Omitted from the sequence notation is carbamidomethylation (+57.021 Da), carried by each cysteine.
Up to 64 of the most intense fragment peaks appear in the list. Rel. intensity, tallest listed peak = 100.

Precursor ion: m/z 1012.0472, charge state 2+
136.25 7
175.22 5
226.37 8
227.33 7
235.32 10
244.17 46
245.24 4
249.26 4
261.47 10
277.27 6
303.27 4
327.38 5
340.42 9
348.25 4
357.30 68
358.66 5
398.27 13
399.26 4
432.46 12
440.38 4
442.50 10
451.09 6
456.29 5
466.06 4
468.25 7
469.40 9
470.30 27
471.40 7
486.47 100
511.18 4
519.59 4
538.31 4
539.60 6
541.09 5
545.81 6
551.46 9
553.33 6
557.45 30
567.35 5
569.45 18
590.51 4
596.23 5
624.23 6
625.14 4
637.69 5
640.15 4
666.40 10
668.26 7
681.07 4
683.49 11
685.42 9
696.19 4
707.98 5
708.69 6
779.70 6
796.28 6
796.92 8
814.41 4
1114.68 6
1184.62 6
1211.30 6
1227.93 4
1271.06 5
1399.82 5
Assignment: DQLIVNLLK(carb)EEQAPQNK
Probability correct: 0.90
Precursor error: +2.6 ppm | Cleavages seen: 11 of 16 | From protein: L-lactate dehydrogenase A chain (Ldha, P06151) | Position in protein: 6-22 | Protein's organism: Mus musculus | Residues the ladder does not order: D1-Q2, K9-E10, P14-Q15, N16-K17
Labelled peaks: b2 (244.17), y2 (261.47), b3-NH3 (340.42), b3 (357.30), a4 (442.50), y4-NH3 (469.40), b4 (470.30), b4 iso1 (471.40), y4 (486.47), b5-H2O (551.46), y5 (557.45), b5 (569.45), b6-NH3 (666.40), b6 (683.49), y6 (685.42), y7 (814.41), y9 (1114.68)

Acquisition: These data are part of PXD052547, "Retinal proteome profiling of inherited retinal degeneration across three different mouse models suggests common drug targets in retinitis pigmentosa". Origin (species): Mus musculus. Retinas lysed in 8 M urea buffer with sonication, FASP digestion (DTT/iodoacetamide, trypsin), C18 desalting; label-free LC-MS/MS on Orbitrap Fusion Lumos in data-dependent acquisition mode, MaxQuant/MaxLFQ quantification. The sample: material: retina; genotype: RhoP23H/WT heterozygous; health: retinitis pigmentosa model (autosomal dominant). The digesting enzyme was trypsin. Fragmentation: HCD; instrument: Orbitrap Fusion Lumos. Fragment masses are of low resolution, good to about 0.5 m/z.